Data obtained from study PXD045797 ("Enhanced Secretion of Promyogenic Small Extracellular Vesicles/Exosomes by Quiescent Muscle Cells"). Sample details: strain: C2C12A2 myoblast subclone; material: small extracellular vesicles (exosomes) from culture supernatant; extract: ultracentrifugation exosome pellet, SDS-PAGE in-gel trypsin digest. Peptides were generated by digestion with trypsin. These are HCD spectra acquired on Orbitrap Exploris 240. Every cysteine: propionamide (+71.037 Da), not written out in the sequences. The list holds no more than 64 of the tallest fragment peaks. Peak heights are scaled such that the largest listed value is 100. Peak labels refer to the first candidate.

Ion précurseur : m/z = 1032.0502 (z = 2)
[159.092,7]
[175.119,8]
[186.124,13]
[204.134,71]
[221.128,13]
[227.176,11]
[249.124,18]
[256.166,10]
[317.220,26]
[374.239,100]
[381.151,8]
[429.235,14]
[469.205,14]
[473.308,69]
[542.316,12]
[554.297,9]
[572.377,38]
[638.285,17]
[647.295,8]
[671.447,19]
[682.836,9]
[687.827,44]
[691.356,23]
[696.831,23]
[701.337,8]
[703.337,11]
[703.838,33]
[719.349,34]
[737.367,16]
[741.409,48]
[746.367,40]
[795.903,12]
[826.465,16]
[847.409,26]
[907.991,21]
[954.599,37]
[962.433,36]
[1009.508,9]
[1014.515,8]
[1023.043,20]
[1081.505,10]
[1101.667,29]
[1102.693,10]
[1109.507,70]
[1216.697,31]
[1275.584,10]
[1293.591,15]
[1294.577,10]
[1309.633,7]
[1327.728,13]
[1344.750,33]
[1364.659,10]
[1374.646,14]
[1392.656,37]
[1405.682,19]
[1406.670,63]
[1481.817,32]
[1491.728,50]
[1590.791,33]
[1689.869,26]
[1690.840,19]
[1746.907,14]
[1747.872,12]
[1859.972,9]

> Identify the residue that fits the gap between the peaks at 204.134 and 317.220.
Observed 113.086, residue mass 113.084, matched to leucine or isoleucine (L/I).

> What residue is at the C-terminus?
K, that is, lysine.

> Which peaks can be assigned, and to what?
{"y2": 204.134, "y3": 317.220, "y4": 374.239, "y5": 473.308, "y6": 572.377, "y7": 671.447, "y10": 954.599, "y11": 1101.667, "y12": 1216.697, "y13": 1344.750, "y14": 1481.817, "y14²⁺": 741.409, "y16²⁺": 826.465, "y17²⁺": 907.991, "b2": 249.124, "b4": 469.205, "b6": 719.349, "b7": 847.409, "b8": 962.433, "b9": 1109.507, "b11": 1293.591, "b11²⁺": 647.295, "b12": 1392.656, "b12²⁺": 696.831, "b13": 1491.728, "b13²⁺": 746.367, "b14": 1590.791, "b14²⁺": 795.903, "b15": 1689.869, "b16": 1746.907, "b17": 1859.972, "y2-H2O": 186.124, "y13-NH3": 1327.728, "b6-H2O": 701.337, "b11-H2O": 1275.584, "b11-H2O²⁺": 638.285, "b12-H2O": 1374.646, "b12-H2O²⁺": 687.827, "b13-H2O²⁺": 737.367, "a2": 221.128, "a6": 691.356, "a9": 1081.505, "a12": 1364.659, "p-H2O²⁺": 1023.043, "internal VVG": 256.166, "internal HQD": 381.151}

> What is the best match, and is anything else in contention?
{"TFYGLHQDFPSVVVVGLGK": 0.99}

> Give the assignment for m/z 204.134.
m/z 204.134 is y2: the last 2 residues (GK), charge 1+.

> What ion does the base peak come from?
The ion y4 gives the peak at m/z 374.239; it corresponds to the last 4 residues (GLGK), charge 1+.